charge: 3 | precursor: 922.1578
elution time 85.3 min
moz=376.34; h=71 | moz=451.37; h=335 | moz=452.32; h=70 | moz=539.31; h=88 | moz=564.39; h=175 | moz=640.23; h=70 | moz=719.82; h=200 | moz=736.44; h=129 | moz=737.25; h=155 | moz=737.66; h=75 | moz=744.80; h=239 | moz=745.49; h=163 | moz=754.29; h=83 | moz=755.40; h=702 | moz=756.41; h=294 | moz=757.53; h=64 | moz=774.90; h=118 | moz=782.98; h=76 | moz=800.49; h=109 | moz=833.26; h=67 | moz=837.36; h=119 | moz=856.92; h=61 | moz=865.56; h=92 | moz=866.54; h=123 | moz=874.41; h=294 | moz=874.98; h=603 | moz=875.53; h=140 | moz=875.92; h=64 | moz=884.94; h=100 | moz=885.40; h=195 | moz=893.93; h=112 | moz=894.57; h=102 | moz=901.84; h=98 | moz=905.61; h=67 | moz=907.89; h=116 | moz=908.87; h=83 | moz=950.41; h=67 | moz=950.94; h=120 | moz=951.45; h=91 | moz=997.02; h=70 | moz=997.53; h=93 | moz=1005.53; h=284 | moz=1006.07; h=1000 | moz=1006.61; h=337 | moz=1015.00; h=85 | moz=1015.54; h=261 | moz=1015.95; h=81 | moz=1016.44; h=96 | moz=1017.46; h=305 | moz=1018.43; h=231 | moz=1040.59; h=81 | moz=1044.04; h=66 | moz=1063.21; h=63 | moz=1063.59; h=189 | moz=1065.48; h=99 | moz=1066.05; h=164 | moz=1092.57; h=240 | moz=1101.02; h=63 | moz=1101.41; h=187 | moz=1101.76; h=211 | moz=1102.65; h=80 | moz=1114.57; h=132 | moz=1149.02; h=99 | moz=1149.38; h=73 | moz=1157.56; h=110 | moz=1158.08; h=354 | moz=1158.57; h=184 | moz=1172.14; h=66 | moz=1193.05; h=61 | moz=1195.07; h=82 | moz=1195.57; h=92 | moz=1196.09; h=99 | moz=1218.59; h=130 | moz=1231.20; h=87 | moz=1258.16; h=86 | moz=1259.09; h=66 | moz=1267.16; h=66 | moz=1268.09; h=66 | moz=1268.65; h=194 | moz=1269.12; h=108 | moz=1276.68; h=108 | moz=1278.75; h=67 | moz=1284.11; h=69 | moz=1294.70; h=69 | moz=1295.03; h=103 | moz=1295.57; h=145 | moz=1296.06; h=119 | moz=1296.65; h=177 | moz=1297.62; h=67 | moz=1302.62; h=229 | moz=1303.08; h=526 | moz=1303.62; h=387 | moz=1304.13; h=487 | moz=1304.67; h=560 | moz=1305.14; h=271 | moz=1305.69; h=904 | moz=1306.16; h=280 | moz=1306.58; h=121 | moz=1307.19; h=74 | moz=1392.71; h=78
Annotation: 755.40 = b_4 | 874.98 = y_13++ | 451.37 = y_1 | 1017.46 = b_6 | 756.41 = b_4 iso1 | 1005.53 = y_15++ | 1092.57 = y_7 | 744.80 = b_10++ | 1018.43 = b_6 iso1 | 1101.41 = b_17++ | 564.39 = y_2 | 736.44 = y_4 | 774.90 = y_11++ | 893.93 = b_13++ | 1157.56 = b_18++ | 1276.68 = y_9 | 1065.48 = b_16++ | 1195.57 = y_18++ | 865.56 = y_5 | 539.31 = b_2 | 1015.00 = b_15++ | 376.34 = b_1 | 640.23 = b_3 | 452.32 = y_1 iso1 | 950.41 = b_14++ | 1063.21 = y_16++
Putative peptide: [+304.2071]-AYTN[+0.9840]FDAERDALNIETAIK[+304.2071] (0.90)
Mods: a TMTpro tag on the N-terminus, deamidation on N4 and a TMTpro tag on K19
Formula: C110[13C]14H196N26[15N]4O40
Monoisotopic mass: 2763.4576 Da
Cleavages seen: 14 of 18
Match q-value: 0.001
Precursor neutral mass: 2763.452 Da

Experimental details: The sample originates from Homo sapiens. Recorded for this sample: material: cultured cells; mixed conditions: mesothelioma patient-derived cell lines 7T, 8T, 13T and healthy primary control cells. The peptides come from proteins digested with trypsin. Setup: Orbitrap Fusion Lumos, CID. Fragment masses are of low resolution, good to about 0.5 m/z.